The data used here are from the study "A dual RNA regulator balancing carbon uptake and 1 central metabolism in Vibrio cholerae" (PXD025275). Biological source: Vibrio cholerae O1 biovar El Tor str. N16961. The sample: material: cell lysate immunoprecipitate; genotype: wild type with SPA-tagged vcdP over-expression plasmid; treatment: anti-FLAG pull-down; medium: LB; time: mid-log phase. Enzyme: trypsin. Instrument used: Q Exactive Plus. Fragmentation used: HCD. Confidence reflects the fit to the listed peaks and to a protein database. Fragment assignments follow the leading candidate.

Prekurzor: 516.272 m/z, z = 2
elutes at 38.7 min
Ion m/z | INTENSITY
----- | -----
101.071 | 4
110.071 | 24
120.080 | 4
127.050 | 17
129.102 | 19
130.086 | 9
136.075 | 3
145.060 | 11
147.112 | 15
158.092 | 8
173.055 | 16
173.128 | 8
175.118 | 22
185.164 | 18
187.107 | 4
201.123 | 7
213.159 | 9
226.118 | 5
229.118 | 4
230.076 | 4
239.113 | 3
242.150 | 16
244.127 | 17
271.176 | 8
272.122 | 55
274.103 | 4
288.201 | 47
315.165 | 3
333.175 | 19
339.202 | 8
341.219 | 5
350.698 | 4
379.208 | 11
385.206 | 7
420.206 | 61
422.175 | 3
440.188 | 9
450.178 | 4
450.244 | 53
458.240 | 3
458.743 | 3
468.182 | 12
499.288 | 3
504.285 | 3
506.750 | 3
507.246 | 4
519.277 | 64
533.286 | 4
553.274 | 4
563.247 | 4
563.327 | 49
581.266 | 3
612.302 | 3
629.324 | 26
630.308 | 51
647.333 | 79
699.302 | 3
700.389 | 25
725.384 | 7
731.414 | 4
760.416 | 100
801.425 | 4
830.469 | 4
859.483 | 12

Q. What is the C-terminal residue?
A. Lysine (K).

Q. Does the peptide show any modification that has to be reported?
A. No.

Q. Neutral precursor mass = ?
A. Computed: 1030.529 Da. Method: (m/z − 1.00728) × 2.

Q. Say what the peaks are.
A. 147.11 = y1 +K; 333.18 = y3 +GE; 420.21 = y4 +S; 519.28 = y5 +V; 647.33 = y6 +Q; 760.42 = y7 +L; 859.48 = y8 +V; 173.06 = b2 +GD; 272.12 = b3 +V; 385.21 = b4 +L; 129.10 = y1-18; 130.09 = y1-17; 315.17 = y3-18; 629.32 = y6-18; 630.31 = y6-17; 145.06 = a2; 244.13 = a3; 185.16 = internal-VL-28; 187.11 = internal-VS; 213.16 = internal-VL; 242.15 = internal-LQ; 274.10 = internal-SGE; 341.22 = internal-VLQ; 101.07 = immonium Q

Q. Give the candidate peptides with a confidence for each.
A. GDVLQVSGEK, 0.99

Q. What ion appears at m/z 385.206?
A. At m/z 385.206 the ion is b4, which denotes the first 4 residues (GDVL), charge 1+.

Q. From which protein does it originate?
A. Putative transport protein VC_1145 (VC_1145, Q9KSW1), residues 353 to 362.

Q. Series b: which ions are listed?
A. b2, b3 and b4.

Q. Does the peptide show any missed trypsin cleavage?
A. No missed sites.